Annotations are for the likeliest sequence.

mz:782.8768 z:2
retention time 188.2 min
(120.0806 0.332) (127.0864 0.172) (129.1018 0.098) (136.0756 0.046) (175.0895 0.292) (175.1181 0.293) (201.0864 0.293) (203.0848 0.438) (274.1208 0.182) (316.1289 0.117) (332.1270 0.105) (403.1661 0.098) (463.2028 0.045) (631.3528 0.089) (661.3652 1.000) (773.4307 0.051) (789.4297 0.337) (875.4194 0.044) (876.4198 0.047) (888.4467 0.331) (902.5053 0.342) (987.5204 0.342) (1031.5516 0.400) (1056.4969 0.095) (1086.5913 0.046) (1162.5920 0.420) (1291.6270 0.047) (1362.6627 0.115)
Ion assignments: {"y1": 175.12, "y5": 661.37, "y6": 789.43, "y7": 902.51, "y8": 1031.55, "y9": 1162.59, "y10": 1291.63, "y11": 1362.66, "b2": 203.08, "b3": 274.12, "b4": 403.17, "a2": 175.09, "int AE": 201.09, "int MAE": 332.13, "imm. F": 120.08}
Proposed sequence: AMAEMELQPLFER (prob. 0.99)
Theoretical neutral mass: 1563.7425 Da | Error: -2.2 ppm | Intensity explained: 76% | Bond coverage: 8 of 12 | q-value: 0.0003 | Protein's organism: Pseudomonas putida | Measured neutral mass: 1563.739 Da | Order taken from the database: A1-M2, P9-E12

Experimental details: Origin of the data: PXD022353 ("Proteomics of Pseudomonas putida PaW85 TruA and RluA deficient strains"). The sample was obtained from Pseudomonas putida KT2440. Recorded for this sample: strain: PaW85 (KT2440 isogenic); material: whole cells; genotype: truA deletion; medium: M9 glucose + casamino acids; time: mid-log phase. The enzyme used for digestion was trypsin. Instrument | LTQ Orbitrap XL.